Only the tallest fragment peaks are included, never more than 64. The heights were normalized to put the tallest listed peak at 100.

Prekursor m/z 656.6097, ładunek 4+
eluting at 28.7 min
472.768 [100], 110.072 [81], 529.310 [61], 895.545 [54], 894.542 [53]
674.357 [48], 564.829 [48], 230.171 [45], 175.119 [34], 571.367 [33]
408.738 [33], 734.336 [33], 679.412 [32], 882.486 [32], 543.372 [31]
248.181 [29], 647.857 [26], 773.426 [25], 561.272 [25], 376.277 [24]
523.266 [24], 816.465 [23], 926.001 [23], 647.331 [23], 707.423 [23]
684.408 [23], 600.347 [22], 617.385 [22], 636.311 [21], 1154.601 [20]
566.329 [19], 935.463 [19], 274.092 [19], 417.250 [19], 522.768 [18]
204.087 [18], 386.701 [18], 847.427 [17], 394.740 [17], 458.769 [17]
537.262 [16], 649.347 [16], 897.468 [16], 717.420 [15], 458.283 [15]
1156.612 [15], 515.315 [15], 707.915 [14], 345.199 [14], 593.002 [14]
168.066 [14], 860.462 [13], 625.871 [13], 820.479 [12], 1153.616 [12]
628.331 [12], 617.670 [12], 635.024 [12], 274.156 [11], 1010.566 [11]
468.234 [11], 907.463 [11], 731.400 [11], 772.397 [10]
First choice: [TMT6plex]-N[Deamidated]SELVSPVK[TMT6plex]PEHLSSGQAER (0.99)
PTMs: a TMT 6/10/11-plex tag on the N-terminus, deamidation on N1 and a TMT 6/10/11-plex tag on K9 | Theoretical neutral mass: 2622.4019 Da | Share of listed intensity explained: 27% | Cleavages seen: 9 of 19 | Protein match: G protein-regulated inducer of neurite outgrowth 1 (Gprin1, A0A8I6AJM0) | Residues the ladder does not order: P7-K9, P10-H12, L13-E19
Ion assignments:
110.072 → imm. H
175.119 → y1
230.171 → whole tag
345.199 → b1
561.272 → b3
593.002 → b12³⁺
617.670 → y15³⁺
674.357 → b4
707.423 → b9²⁺
731.400 → y18³⁺
773.426 → b5
847.427 → y8
860.462 → b6
882.486 → y14²⁺
926.001 → y15²⁺

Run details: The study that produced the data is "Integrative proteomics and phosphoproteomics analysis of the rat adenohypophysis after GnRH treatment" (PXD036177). Origin (species): Rattus norvegicus. Sample details: material: adenohypophysis; multiplexed conditions: negative control and GnRH (gonadorelin) treated. The digesting enzyme was trypsin. Spectra from Q Exactive HF, fragmentation method HCD.